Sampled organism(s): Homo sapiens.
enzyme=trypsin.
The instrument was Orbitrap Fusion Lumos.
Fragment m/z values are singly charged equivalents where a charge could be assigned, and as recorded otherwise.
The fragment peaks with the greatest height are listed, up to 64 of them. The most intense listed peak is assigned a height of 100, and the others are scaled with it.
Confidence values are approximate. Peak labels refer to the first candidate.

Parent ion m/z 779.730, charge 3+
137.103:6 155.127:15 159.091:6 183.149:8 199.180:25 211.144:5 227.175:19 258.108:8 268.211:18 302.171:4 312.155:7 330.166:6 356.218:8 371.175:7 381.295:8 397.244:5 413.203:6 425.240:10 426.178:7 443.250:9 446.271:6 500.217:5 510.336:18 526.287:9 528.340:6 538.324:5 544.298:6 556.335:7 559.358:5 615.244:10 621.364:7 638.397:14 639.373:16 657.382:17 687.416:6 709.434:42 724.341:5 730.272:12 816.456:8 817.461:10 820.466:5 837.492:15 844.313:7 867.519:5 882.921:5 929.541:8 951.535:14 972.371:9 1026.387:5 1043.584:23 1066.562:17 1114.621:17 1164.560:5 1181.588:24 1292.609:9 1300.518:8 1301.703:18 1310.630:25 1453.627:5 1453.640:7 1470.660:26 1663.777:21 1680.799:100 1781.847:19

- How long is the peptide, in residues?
  A total of 20 residues.

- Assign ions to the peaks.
  155.127 y(1)
268.211 y(2)
381.295 y(3)
510.336 y(4)
638.397 y(5)
709.434 y(6)
837.492 y(7)
951.535 y(8)
1066.562 y(9)
1181.588 y(10)
1310.630 y(11)
1470.660 y(12)
1680.799 y(14)
1781.847 y(15)
227.175 b(2)
356.218 b(3)
443.250 b(4)
556.335 b(5)
657.382 b(6)
867.519 b(8)
621.364 y(5)-NH3
820.466 y(7)-NH3
1164.560 y(10)-NH3
1453.640 y(12)-NH3
1663.777 y(14)-NH3
882.921 y(15)-NH3 2+
425.240 b(4)-H2O
538.324 b(5)-H2O
639.373 b(6)-H2O
199.180 a(2)
528.340 a(5)
183.149 int. PL-CO
211.144 int. PL
258.108 int. QE
302.171 int. SLT
312.155 int. LES-H2O
330.166 int. LES
371.175 int. PLC(cam)
500.217 int. PLC(cam)E
615.244 int. PLC(cam)ED
730.272 int. PLC(cam)EDD

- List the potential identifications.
  LLESLTPLC(cam)EDDNQAQEIIK(+8) (secure)

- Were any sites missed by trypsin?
  Missed sites: 0.

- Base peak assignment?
  m/z 1680.799: y(14), the last 14 residues (PLCEDDNQAQEIIK), charge 1+.

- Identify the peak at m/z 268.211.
  At m/z 268.211 the ion is y(2), which denotes the last 2 residues (IK), charge 1+.